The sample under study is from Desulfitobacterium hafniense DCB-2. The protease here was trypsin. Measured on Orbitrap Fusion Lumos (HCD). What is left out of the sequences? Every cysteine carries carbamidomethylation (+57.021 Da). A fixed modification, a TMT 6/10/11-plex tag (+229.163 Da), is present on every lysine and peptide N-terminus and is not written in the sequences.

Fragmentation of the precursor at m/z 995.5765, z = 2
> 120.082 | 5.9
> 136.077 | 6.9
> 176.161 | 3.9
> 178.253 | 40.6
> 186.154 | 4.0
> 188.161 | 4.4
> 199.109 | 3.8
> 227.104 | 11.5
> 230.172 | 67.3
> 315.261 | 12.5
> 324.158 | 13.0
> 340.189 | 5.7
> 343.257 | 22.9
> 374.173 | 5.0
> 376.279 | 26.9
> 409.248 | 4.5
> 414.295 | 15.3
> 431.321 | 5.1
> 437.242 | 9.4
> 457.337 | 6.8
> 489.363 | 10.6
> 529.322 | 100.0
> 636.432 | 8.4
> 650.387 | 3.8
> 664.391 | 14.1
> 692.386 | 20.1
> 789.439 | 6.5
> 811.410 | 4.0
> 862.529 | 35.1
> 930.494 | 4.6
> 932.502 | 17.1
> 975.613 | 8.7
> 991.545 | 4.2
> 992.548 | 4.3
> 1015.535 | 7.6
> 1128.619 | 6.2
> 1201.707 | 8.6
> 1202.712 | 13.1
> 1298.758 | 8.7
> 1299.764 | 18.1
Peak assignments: 120.08 immonium F, 136.08 immonium Y, 199.11 internal-PE-CO, 227.10 internal-PE, 230.17 intact tag, 315.26 a1, 324.16 internal-PPE, 340.19 internal-PEL, 343.26 b1, 374.17 internal-PEF, 376.28 y1, 414.30 b2, 437.24 internal-PPEL, 489.36 y2, 529.32 b3, 636.43 y3, 664.39 a4, 692.39 b4, 789.44 b5, 862.53 y5, 975.61 y6, 1015.54 b7, 1128.62 b8, 1201.71 y8, 1298.76 y9
Interpretation: LADYPPELPEFLK (prob. 99%)
Mods: only the fixed ones
Theoretical neutral mass: 1989.1229 Da
Cleavages seen: 10 of 12
From protein: RNA polymerase, sigma 54 subunit, RpoN (Dhaf_4719, B8FXW3)
Location: 202-214
Organism: Desulfitobacterium hafniense
Precursor neutral mass: 1989.138 Da
Residues whose order the peaks leave open: P6-E7, P9-E10